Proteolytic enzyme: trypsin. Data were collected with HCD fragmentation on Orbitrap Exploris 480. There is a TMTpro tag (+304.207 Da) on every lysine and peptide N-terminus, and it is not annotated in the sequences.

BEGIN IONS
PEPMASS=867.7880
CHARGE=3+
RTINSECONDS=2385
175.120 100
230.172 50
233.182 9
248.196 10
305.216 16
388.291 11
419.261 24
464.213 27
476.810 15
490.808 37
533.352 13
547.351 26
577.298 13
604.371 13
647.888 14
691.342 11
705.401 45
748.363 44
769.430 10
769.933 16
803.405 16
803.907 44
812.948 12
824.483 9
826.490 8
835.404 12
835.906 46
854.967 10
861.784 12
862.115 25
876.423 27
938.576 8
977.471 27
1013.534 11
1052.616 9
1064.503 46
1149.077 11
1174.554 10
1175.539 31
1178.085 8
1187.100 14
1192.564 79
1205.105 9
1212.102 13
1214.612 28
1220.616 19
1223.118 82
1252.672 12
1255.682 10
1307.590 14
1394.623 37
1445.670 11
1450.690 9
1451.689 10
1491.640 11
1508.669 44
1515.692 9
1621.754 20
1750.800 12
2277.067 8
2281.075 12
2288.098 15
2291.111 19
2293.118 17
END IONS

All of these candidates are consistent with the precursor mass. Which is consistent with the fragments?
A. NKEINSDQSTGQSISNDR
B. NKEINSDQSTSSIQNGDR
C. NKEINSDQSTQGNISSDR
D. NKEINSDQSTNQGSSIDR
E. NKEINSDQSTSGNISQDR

Pick C, NKEINSDQSTQGNISSDR. The number of matched b and y ions is 19 for A, 18 for B, 22 for C, 19 for D and 18 for E.

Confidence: high, 99%
Peaks accounted for: 175.120 is y1, 305.216 is whole tag, 419.261 is b1, 464.213 is y4, 490.808 is b3++, 547.351 is b4++, 577.298 is y5, 604.371 is b5++, 647.888 is b6++, 691.342 is y6, 705.401 is b7++, 748.363 is y7, 769.430 is b8++, 769.933 is b8++ isotope, 812.948 is b9++, 854.967 is b10-NH3++, 861.784 is prec-H2O+++, 862.115 is prec-NH3+++, 876.423 is y8, 977.471 is y9, 1064.503 is y10, 1174.554 is y11-H2O, 1175.539 is y11-NH3, 1192.564 is y11, 1307.590 is y12, 1394.623 is y13, 1491.640 is y14-NH3, 1508.669 is y14, 1621.754 is y15, 1750.800 is y16